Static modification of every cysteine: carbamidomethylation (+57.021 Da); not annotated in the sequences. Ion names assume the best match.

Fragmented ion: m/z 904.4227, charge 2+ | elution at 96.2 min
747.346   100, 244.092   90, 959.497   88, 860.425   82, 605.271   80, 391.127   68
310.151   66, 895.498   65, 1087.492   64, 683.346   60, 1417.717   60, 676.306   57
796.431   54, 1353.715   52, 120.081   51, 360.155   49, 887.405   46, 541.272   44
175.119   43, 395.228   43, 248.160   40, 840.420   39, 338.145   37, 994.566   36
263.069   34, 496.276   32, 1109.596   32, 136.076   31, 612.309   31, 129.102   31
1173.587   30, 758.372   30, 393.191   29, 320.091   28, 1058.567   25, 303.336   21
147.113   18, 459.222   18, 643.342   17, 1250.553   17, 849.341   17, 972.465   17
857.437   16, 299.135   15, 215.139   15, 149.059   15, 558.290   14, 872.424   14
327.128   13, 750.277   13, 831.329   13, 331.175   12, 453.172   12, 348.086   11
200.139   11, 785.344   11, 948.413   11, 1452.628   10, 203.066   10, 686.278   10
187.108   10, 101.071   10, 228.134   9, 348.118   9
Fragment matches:
| m/z | ion |
|---|---|
| 175.119 | y1 +R |
| 393.191 | y3 +AM(ox) |
| 605.271 | y5 +PD |
| 676.306 | y6 +A |
| 747.346 | y7 +A |
| 860.425 | y8 +I |
| 959.497 | y9 +V |
| 1058.567 | y10 +V |
| 1173.587 | y11 +D |
| 1417.717 | y13 +PF |
| 244.092 | b3 +AGD |
| 391.127 | b4 +M(ox) |
| 750.277 | b7 +PFD |
| 849.341 | b8 +V |
| 948.413 | b9 +V |
| 541.272 | y5-CH4SO |
| 612.309 | y6-CH4SO |
| 683.346 | y7-CH4SO |
| 796.431 | y8-CH4SO |
| 895.498 | y9-CH4SO |
| 994.566 | y10-CH4SO |
| 1109.596 | y11-CH4SO |
| 1353.715 | y13-CH4SO |
| 327.128 | b4-CH4SO |
| 686.278 | b7-CH4SO |
| 785.344 | b8-CH4SO |
| 831.329 | b8-H2O |
| 101.071 | a2 |
| 872.424 | prec-CH4SO²⁺ |
| 263.069 | internal DM(ox) |
| 320.091 | internal GDM(ox) |
| 360.155 | internal PFD |
| 459.222 | internal PFDV |
| 558.290 | internal PFDVV |
| 120.081 | F immonium |
Match: AGDM(ox)PFDVVIAAPDAM(ox)R (0.99)
Mods: oxidation on M4 and oxidation on M16
Formula: C77H122N20O26S2
Calculated mass: 1806.8281 Da
Mass error: +1.5 ppm
Measured neutral mass: 1806.831 Da
Order not shown by the fragments: A1-D3, P5-F6, P13-D14, A15-M16

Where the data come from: Proteins were digested with trypsin. The experiment used Q Exactive HF as its mass spectrometer.